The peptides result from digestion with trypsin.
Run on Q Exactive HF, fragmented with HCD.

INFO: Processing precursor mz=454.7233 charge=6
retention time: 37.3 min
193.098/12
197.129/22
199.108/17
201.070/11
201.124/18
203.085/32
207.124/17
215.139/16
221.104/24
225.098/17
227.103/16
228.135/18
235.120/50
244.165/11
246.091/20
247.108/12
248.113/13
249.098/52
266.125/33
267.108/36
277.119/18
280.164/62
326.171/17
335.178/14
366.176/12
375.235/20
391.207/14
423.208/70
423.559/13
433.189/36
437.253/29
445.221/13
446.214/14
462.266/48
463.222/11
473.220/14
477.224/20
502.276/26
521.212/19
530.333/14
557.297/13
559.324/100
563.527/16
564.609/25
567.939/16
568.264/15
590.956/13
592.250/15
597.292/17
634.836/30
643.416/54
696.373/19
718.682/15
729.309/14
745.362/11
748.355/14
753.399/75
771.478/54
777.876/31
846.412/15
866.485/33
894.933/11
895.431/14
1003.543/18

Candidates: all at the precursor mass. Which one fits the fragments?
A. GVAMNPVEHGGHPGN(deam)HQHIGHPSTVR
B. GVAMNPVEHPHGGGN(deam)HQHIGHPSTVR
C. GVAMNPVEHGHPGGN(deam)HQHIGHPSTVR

B fits best. The matched b and y ions number 15 for A, 18 for B and 15 for C.

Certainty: very likely
Fragment assignments:
- 228.135: b3
- 280.164: y5 2+
- 326.171: internal-PVE
- 366.176: internal-VEH
- 375.235: y3
- 423.559: y11 3+
- 445.221: a5
- 462.266: y4
- 473.220: b5
- 502.276: y9 2+
- 521.212: internal-PHGGGN(deam)
- 557.297: y10-H2O 2+
- 559.324: y5
- 564.609: y16 3+
- 634.836: y11 2+
- 696.373: y6
- 718.682: y20 3+
- 753.399: y7
- 777.876: y15 2+
- 846.412: y16 2+
- 866.485: y8
- 894.933: y17 2+
- 895.431: y17 2+ isotope
- 1003.543: y9